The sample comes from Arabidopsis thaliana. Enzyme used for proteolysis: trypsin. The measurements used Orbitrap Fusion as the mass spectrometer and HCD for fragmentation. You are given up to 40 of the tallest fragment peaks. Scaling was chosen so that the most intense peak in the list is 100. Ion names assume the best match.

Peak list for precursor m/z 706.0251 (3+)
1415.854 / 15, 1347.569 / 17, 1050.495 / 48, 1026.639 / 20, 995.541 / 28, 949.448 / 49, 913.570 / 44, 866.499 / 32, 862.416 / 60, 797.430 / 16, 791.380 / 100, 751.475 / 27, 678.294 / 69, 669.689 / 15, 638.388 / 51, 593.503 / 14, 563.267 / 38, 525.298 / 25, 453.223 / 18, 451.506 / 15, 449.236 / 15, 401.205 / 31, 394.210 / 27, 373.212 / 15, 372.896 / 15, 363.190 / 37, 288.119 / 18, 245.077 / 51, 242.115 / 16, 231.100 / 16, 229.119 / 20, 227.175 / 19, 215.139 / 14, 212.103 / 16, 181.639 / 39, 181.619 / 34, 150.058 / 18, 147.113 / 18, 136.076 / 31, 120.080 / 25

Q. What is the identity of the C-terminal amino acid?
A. That is lysine (K).

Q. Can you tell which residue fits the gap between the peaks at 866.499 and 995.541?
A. The peaks are 129.042 apart, matching glutamate (E) with residue mass 129.043.

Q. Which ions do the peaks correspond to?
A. 147.113: y1 +K; 363.190: y3 +SE; 563.267: y5 +AE; 678.294: y6 +D; 791.380: y7 +L; 862.416: y8 +A; 949.448: y9 +S; 1050.495: y10 +T; 212.103: b2 +NP; 638.388: b6; 751.475: b7 +L; 866.499: b8 +D; 995.541: b9 +E; 394.210: b4-H2O; 227.175: IL internal; 229.119: LD internal; 245.077: DE internal; 288.119: AES internal

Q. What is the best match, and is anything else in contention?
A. NPSILLLDEATSALDAESEK
Chance of being right: 0.99
Could also be: n/a

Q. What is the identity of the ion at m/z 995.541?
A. m/z 995.541: b9, the first 9 residues (NPSILLLDE), charge 1+.

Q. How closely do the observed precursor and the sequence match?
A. Referenced to the computed m/z of 706.0267, the error is -2.3 ppm.